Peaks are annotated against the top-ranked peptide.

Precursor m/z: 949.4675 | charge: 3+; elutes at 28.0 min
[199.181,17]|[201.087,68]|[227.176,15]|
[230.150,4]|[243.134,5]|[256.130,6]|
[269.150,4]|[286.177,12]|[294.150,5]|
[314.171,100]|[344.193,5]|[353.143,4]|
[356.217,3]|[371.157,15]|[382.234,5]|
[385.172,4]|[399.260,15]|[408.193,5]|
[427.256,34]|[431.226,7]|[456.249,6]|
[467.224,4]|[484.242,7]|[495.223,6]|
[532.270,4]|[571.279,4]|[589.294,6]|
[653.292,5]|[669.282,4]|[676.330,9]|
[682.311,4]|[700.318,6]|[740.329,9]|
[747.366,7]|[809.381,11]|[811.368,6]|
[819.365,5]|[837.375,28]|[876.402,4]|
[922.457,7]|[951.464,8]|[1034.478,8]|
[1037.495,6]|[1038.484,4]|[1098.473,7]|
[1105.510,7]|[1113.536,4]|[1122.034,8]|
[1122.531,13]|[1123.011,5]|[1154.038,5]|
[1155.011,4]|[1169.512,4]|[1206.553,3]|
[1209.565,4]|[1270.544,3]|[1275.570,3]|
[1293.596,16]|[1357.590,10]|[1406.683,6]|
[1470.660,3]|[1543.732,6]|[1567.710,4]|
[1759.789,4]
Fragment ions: y2 (294.15), y3 (408.19), y4 (495.22), y6 (653.29), y7 (740.33), y8 (811.37), y11 (1098.47), y12 (1169.51), y13 (1270.54), y14 (1357.59), y15 (1470.66), y22^2 (1105.51), y23^2 (1154.04), b2 (201.09), b3 (314.17), b4 (427.26), y2-CH4SO (230.15), y3-CH4SO (344.19), y4-CH4SO (431.23), y5-CH4SO (532.27), y6-CH4SO (589.29), y7-CH4SO (676.33), y8-CH4SO (747.37), y9-CH4SO (876.40), y11-CH4SO (1034.48), y13-CH4SO (1206.55), y14-CH4SO (1293.60), y15-CH4SO (1406.68), y16-CH4SO (1543.73), a3 (286.18), a4 (399.26), internal-II-CO (199.18), internal-II (227.18), internal-EI (243.13), internal-PAS (256.13), internal-EII (356.22), internal-PASD (371.16), internal-LSEH (467.22), internal-PASDL (484.24)
Putative IDs:
#1 AEIIIPASDLSEHISTAGTEASGTSNM(ox)K | confident, 99%
Molecular formula: C118H196N32O47S
Cleavages seen: 16 of 27
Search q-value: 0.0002
Protein match: Glycogen phosphorylase (GPH1, P06738)
Protein positions: 724-751
Measured neutral mass: 2845.381 Da
Stretches of unproven order: A1-E2, A7-H13, G18-E20, G23-T24, M27-K28

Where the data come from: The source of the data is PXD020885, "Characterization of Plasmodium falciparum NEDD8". The specimen is from Saccharomyces cerevisiae. Experimental condition: strain: BY4741; material: anti-HA immunoprecipitate of cell lysate; genotype: rub1 deletion expressing HA-tagged P. falciparum NEDD8; treatment: anti-HA immunoprecipitation; medium: YPD; extract: in-gel tryptic digest. Protein digestion was performed with trypsin. Peptides were fragmented with HCD and the spectra were recorded on Q Exactive HF.